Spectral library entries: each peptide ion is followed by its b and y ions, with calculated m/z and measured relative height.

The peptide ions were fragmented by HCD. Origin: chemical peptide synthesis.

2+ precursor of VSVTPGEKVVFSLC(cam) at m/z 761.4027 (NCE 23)
179.05 : 653 <y1> / 187.11 : 101 <b2>
286.18 : 90 <b3> / 292.13 : 272 <y2>
379.16 : 154 <y3> / 387.22 : 447 <b4>
484.28 : 9 <b5> / 498.79 : 10 <b10^2>
526.23 : 139 <y4> / 568.29 : 322 <y10^2>
572.32 : 19 <b11^2> / 615.84 : 52 <b12^2>
618.82 : 168 <y11^2> / 625.30 : 47 <y5>
668.35 : 29 <y12^2> / 670.34 : 26 <b7>
672.38 : 20 <b13^2> / 711.87 : 16 <y13^2>
724.37 : 14 <y6> / 798.44 : 23 <b8>
852.46 : 25 <y7> / 897.50 : 85 <b9>
981.51 : 19 <y8> / 996.57 : 183 <b10>
1038.53 : 51 <y9> / 1135.58 : 1000 <y10>
1143.64 : 152 <b11> / 1230.67 : 137 <b12>
1236.63 : 186 <y11> / 1335.70 : 26 <y12>
1343.76 : 143 <b13> / 1422.73 : 14 <y13>

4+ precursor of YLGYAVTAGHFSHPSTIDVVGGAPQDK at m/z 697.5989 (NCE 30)
147.11 : 82 <y1> / 244.13 : 82 <y4^2>
262.14 : 39 <y2> / 277.15 : 301 <b2>
308.16 : 17 <y6^2> / 334.18 : 115 <b3>
336.67 : 20 <y7^2> / 386.20 : 71 <y8^2>
487.25 : 510 <y4> / 493.25 : 16 <y10^2>
497.24 : 24 <b4> / 549.79 : 22 <y11^2>
558.29 : 77 <y5> / 568.28 : 56 <b5>
615.31 : 241 <y6> / 634.31 : 59 <b12^2>
639.98 : 41 <b18^3> / 667.34 : 70 <b6>
672.33 : 1000 <y7> / 692.36 : 137 <y14^2>
760.89 : 47 <y15^2> / 764.39 : 64 <y23^3>
771.40 : 308 <y8> / 804.40 : 28 <y16^2>
837.75 : 168 <y25^3> / 839.43 : 54 <b8>
845.40 : 41 <b16^2> / 870.47 : 101 <y9>
875.44 : 44 <y26^3> / 877.94 : 103 <y17^2>
896.45 : 37 <b9> / 946.47 : 51 <y18^2>
959.46 : 376 <b18^2> / 974.98 : 55 <y19^2>
985.49 : 137 <y10> / 1008.99 : 196 <b19^2>
1010.50 : 105 <y20^2> / 1061.02 : 123 <y21^2>
1098.58 : 33 <y11> / 1110.56 : 54 <y22^2>
1383.71 : 30 <y14> / 1404.67 : 28 <b13>

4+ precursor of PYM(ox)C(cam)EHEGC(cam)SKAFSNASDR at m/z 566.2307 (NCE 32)
175.12 : 516 <y1> / 261.12 : 288 <b2>
377.18 : 285 <y3> / 408.16 : 122 <b3>
417.65 : 309 <b6^2> / 448.22 : 525 <y4>
482.17 : 171 <b7^2> / 522.56 : 87 <y14^3>
541.76 : 205 <y10^2> / 562.26 : 701 <y5>
590.70 : 97 <b9^2> / 618.92 : 183 <y16^3>
634.21 : 123 <b10^2> / 649.29 : 1000 <y6>
650.29 : 668 <y12^2> / 667.93 : 271 <y17^3>
698.26 : 113 <b11^2> / 714.81 : 231 <y13^2>
722.29 : 656 <y18^3> / 733.78 : 94 <b12^2>
796.36 : 719 <y7> / 867.40 : 656 <y8>
927.88 : 173 <y16^2>

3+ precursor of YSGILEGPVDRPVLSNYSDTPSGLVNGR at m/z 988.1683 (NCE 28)
175.12 : 260 <y1> / 232.14 : 82 <y2>
251.10 : 300 <b2> / 308.12 : 605 <b3>
346.18 : 193 <y3> / 400.22 : 123 <y8^2>
421.21 : 276 <b4> / 445.25 : 78 <y4>
534.29 : 169 <b5> / 663.33 : 102 <b6>
702.39 : 110 <y7> / 799.44 : 1000 <y8>
849.45 : 72 <b16^2> / 900.49 : 841 <y9>
966.50 : 205 <y18^2> / 1015.52 : 255 <y10>
1102.55 : 353 <y11> / 1122.07 : 245 <y21^2>
1215.11 : 273 <y23^2> / 1271.65 : 151 <y24^2>
1775.89 : 102 <y17>

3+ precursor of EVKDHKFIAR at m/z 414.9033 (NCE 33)
175.12 : 213 <y1> / 246.16 : 120 <y2>
253.66 : 7 <y4^2> / 317.71 : 44 <y5^2>
357.21 : 6 <b3> / 359.24 : 333 <y3>
386.23 : 278 <y6^2> / 443.75 : 59 <y7^2>
472.24 : 36 <b4> / 499.28 : 44 <b8^2>
506.31 : 1000 <y4> / 507.80 : 110 <y8^2>
557.33 : 27 <y9^2> / 609.30 : 10 <b5>
634.40 : 292 <y5> / 771.46 : 56 <y6>
886.49 : 38 <y7>

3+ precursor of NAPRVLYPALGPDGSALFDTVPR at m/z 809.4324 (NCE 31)
175.12 : 205 <y1> / 186.09 : 83 <b2>
272.17 : 584 <y2> / 371.24 : 156 <y3>
407.73 : 64 <b7^2> / 456.26 : 221 <b8^2>
472.29 : 446 <y4> / 491.78 : 124 <b9^2>
548.32 : 72 <b10^2> / 576.83 : 113 <b11^2>
587.31 : 401 <y5> / 637.82 : 699 <y12^2>
651.39 : 198 <b6> / 666.33 : 337 <y13^2>
722.88 : 75 <y14^2> / 734.38 : 842 <y6>
790.41 : 52 <b16^2> / 806.92 : 207 <y16^2>
814.46 : 955 <b7> / 847.47 : 699 <y7>
918.50 : 501 <y8> / 982.55 : 1000 <b9>
1005.54 : 237 <y9> / 1028.53 : 72 <b20^2>
1062.56 : 405 <y10> / 1095.63 : 700 <b10>
1152.65 : 626 <b11> / 1177.58 : 290 <y11>
1274.64 : 429 <y12> / 1331.66 : 385 <y13>
1444.74 : 80 <y14>

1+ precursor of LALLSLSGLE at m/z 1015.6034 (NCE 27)
148.06 : 42 <y1> / 185.13 : 137 <b2>
261.14 : 63 <y2> / 298.21 : 914 <b3>
318.17 : 101 <y3> / 405.20 : 256 <y4>
411.30 : 383 <b4> / 498.33 : 1000 <b5>
518.28 : 356 <y5> / 605.31 : 492 <y6>
611.41 : 495 <b6> / 698.44 : 310 <b7>
718.40 : 240 <y7> / 755.47 : 765 <b8>
831.48 : 121 <y8> / 868.55 : 346 <b9>
902.52 : 15 <y9>